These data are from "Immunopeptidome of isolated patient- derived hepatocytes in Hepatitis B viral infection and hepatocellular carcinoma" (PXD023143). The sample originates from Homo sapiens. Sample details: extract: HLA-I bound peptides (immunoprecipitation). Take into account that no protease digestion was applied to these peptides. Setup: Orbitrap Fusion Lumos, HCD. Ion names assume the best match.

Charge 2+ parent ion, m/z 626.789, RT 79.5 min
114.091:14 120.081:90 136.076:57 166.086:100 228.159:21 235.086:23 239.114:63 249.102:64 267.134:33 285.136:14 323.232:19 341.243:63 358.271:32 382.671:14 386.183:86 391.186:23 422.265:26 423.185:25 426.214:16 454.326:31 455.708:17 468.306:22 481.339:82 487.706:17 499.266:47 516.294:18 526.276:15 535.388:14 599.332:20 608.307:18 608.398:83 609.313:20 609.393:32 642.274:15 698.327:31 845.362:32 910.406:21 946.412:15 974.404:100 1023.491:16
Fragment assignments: 166.086 = y1 +F; 698.327 = b6; 845.362 = b7 +M[Oxidation]; 423.185 = b7^2+; 974.404 = b8 +E; 487.706 = b8^2+; 910.406 = b8-CH4SO; 1023.491 = b9-CH4SO; 946.412 = a8; 120.081 = F immonium
Hits:
1) GQFHDLM[Oxidation]ELF (prob. 90%)
Modifications: oxidation on M7 | Chemical formula: C57H81N13O17S | Theoretical neutral mass: 1251.5594 Da | Explained intensity: 31% | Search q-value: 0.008 | Precursor neutral mass: 1251.563 Da | Residues whose order the peaks leave open: G1-L6